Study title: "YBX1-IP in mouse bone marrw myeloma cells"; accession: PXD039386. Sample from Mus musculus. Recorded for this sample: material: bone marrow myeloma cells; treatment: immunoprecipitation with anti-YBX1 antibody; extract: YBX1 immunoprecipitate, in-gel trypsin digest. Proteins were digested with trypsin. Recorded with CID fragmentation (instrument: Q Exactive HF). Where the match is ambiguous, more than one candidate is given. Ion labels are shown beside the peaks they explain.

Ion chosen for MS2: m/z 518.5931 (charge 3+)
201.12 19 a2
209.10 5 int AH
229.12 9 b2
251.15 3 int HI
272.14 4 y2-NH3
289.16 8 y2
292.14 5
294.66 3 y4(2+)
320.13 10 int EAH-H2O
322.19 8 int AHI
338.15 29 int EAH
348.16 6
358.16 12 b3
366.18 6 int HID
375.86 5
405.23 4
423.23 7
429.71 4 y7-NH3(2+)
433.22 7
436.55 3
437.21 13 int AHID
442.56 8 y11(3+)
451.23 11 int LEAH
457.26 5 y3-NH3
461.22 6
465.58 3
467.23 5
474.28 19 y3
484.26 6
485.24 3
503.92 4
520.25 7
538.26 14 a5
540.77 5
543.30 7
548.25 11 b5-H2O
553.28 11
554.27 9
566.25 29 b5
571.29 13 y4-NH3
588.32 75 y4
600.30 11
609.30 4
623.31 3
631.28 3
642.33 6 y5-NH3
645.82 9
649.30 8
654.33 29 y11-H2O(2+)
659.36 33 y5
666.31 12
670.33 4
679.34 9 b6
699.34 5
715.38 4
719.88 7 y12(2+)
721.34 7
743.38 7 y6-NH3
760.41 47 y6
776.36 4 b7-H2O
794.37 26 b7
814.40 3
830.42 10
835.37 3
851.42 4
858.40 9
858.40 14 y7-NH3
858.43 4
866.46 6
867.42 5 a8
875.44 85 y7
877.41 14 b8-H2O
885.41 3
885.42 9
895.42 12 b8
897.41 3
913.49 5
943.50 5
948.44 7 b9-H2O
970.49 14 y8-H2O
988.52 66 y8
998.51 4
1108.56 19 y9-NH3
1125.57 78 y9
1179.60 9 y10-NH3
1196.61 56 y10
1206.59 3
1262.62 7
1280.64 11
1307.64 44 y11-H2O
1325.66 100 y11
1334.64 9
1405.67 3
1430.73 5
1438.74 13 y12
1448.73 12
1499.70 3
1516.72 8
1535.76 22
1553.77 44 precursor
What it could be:
1) DLEAHIDTANK[Carbamidomethyl]NR (prob. 90%)
Mods: carbamidomethylation on K11; Calculated monoisotopic mass: 1552.7594 Da; Matched intensity: 77%; Bonds covered: 11 of 12; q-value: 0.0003; Protein: Myosin-9 (Myh9, Q8VDD5); Protein positions: 1621-1633; Taxon: Mus musculus